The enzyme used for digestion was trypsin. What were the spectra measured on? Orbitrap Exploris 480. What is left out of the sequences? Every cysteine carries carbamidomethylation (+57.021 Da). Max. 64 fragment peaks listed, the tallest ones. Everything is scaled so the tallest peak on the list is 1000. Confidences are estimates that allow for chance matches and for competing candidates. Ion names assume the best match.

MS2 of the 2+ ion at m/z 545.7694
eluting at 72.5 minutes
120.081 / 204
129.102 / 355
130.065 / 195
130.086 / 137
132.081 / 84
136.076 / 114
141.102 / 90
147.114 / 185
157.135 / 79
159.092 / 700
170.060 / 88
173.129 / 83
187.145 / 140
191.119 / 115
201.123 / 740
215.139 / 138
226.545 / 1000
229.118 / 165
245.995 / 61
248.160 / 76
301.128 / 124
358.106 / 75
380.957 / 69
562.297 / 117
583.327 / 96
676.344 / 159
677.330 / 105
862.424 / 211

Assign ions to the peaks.
a2 at 201.123, Imm-W at 159.092, y1-H2O at 129.102, y6 at 862.424, y1 at 147.114, b2 at 229.118, y5 at 676.344, y1-NH3 at 130.086, internal WN at 301.128, y4 at 562.297, y2 at 248.160

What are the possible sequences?
1. DLWNWQTK (near certain)